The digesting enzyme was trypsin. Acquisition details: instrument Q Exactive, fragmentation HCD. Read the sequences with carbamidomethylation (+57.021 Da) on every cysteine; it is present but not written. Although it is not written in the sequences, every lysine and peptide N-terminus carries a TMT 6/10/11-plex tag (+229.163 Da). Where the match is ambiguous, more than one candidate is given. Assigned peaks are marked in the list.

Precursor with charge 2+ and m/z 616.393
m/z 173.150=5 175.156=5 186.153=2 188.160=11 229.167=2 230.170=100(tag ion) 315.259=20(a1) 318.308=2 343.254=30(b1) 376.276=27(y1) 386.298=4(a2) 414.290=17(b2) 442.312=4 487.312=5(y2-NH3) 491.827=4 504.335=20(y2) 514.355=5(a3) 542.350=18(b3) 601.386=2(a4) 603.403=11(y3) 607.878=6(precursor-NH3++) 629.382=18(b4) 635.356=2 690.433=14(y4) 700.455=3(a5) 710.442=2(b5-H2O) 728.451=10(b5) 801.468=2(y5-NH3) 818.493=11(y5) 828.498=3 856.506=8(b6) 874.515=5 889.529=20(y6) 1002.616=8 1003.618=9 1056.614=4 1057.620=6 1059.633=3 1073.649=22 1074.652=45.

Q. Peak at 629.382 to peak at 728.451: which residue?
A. Difference 99.069, in line with valine (V) (residue mass 99.068).

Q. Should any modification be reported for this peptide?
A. Modifications to report: none.

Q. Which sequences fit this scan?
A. LAQSVQK
Match confidence: very high

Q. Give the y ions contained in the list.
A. y1, y2, y3, y4, y5 and y6.

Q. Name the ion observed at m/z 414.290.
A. The peak at m/z 414.290 comes from b2, that is, the first 2 residues (LA), charge 1+.

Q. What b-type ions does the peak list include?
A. b1, b2, b3, b4, b5 and b6.